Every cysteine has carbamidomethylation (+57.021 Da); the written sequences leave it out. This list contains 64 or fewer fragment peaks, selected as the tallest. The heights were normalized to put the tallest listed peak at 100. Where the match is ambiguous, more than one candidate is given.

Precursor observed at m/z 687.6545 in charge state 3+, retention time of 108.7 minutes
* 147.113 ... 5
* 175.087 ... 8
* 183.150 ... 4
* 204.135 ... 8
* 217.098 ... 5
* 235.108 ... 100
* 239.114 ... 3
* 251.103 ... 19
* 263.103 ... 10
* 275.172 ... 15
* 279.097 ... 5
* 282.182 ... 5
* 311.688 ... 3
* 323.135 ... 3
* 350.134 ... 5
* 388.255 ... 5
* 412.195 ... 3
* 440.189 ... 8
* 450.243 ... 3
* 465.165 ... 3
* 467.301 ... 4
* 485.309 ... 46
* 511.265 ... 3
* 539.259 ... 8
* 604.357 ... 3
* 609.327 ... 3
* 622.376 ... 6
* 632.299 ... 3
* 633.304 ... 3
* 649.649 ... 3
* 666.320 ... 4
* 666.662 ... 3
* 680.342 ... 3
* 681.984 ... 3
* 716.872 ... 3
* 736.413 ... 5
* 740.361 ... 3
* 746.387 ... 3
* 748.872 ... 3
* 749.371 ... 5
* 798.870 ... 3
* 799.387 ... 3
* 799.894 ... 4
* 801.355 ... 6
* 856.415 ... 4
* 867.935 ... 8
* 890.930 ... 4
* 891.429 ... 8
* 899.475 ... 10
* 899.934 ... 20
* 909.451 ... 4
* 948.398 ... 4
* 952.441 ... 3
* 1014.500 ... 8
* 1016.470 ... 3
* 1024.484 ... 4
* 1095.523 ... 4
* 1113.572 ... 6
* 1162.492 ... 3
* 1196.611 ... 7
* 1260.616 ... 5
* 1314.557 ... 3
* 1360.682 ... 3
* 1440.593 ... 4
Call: DFSNTHVM(+15.99)VDYNHPLAGK [very high, 99%]
Mods: oxidation on M8; Monoisotopic mass: 2059.9422 Da; Source protein: FKBP-type peptidyl-prolyl cis-trans isomerase SlyD (slyD, Q9ZK89); Order not fixed by the main ion series: D1-F2, N4-T5
Interpreted peaks: 235.108 a2 | 485.309 y5 | 899.934 y16^2 | 251.103 int DY-CO | 275.172 y3 | 263.103 b2 | 899.475 y8 | 1014.500 y9 | 204.135 y2 | 440.189 int SNTH | 867.935 y16-CH4SO^2 | 891.429 y16-NH3^2 | 1196.611 y11-CH4SO | 1113.572 y10 | 801.355 b7 | 1260.616 y11 | 282.182 int PLA | 350.134 b3 | 147.113 y1 | 388.255 y4 | 279.097 int DY | 736.413 y7 | 890.930 y16-H2O^2 | 856.415 y15^2 | 666.320 prec-CH4SO^3 | 948.398 b8 | 740.361 y13-NH3^2 | 450.243 y8^2 | 311.688 y6^2 | 681.984 prec-NH3^3 | 716.872 y13-CH4SO^2 | 239.114 int TH | 1162.492 b10 | 748.872 y13^2 | 680.342 y12^2

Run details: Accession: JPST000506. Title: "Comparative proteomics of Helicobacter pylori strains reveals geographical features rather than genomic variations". Experimental condition: organism: Helicobacter pylori. Enzymatic digestion was performed using trypsin.